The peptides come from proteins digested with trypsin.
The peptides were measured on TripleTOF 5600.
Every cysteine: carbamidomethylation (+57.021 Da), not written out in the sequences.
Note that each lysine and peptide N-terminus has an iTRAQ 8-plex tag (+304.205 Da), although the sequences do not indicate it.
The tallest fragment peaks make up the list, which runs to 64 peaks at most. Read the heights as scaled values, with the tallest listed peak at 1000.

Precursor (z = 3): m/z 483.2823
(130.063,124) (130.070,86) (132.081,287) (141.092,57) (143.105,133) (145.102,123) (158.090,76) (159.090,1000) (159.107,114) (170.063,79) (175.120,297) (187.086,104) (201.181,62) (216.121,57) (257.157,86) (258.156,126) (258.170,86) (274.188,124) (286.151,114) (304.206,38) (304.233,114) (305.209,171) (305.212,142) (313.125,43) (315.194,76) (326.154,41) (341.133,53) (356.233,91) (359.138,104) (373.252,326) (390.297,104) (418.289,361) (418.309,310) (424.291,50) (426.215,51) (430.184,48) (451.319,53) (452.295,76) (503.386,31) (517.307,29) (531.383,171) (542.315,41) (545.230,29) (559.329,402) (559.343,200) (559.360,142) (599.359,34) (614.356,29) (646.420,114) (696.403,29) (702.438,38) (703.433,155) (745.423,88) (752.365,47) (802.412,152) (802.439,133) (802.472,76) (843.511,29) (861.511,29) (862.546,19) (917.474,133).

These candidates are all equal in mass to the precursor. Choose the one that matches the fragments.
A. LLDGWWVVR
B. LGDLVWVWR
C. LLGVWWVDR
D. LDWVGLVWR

Answer: A

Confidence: 99%
Annotated peaks:
y1-17: 158.090
imm. W: 159.090
y1: 175.120
y2-17: 257.157
y2: 274.188
intact tag: 305.212
y3-17: 356.233
internal DGW: 359.138
y3: 373.252
a1: 390.297
b1: 418.289
a2: 503.386
b2: 531.383
y4-17: 542.315
y4: 559.329
b3: 646.420
b4: 703.433
y5: 745.423
y6: 802.439
y7: 917.474